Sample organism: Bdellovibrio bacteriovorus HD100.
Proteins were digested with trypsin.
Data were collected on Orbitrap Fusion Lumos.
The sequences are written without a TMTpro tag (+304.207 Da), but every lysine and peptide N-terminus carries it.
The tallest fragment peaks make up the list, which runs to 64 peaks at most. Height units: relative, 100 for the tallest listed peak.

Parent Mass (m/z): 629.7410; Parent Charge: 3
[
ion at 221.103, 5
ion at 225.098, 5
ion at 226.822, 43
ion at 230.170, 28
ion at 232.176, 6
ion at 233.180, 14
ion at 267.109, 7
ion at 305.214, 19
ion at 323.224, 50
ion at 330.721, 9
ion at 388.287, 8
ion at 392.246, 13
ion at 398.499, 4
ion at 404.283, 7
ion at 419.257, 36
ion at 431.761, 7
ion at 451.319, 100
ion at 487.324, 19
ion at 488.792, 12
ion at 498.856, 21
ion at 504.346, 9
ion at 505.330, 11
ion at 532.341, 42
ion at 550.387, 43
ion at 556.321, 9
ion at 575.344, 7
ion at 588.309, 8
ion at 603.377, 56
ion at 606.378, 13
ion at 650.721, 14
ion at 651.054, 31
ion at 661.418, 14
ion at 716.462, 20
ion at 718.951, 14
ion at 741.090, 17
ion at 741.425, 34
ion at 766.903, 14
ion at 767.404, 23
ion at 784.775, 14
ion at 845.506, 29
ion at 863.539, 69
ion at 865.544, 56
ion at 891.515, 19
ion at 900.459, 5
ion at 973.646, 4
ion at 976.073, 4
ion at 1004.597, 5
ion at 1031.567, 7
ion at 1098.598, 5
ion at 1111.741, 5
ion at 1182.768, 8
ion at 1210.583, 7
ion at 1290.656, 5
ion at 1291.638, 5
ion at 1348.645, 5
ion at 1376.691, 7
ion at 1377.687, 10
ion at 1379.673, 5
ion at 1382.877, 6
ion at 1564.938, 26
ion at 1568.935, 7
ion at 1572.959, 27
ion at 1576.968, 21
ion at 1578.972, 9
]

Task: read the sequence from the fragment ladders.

Precursor (3+) at m/z 629.7410: neutral mass 1886.201 Da.

We read the y series from the C-terminus, starting from water plus a proton (19.018):
y1 451.319: +432.301 = K(+304.21)
y 1111.741: +660.422 = a gap, left open
y 1182.768: +71.027 = A
y 1382.877: +200.109 = a gap that could be L/I + S, or T + V
What remains between the final y ion and the whole peptide (MH+)? 504.33 = a gap that could be L/I + S, or T + V, after taking off the terminal +304.21

We read the b series from the N-terminus, starting from a proton (1.007):
b1 392.246: +391.239 = S with the terminal +304.21
b2 505.330: +113.084 = L/I
b3 606.378: +101.048 = T
b 891.515: +285.137 = a gap that could be E + R, or V + W
b 1004.597: +113.082 = L/I
Difference between MH+ less water and the last b ion: 864.60 = a mass that would fit K(+304.21) + K(+304.21)

The complement of y 1182.768 lies 99.07 from b 606.378: V
The complement of y 1111.741 lies 115.04 from b 891.515: D
The complement of y 451.319 lies 432.30 from b 1004.597: K(+304.21)

The peptide matched here is SITVADLKK; its mass is calculated as 1886.202 Da. Caveat: nothing in these steps tells L from I.

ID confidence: very strong, 99%
Fragment assignments:
mz,ion
451.319,y1
498.856,y3++
1111.741,y4
1182.768,y5
1382.877,y7
392.246,b1
505.330,b2
606.378,b3
891.515,b6
1004.597,b7
718.951,b8++
487.324,b2-H2O
305.214,tag ion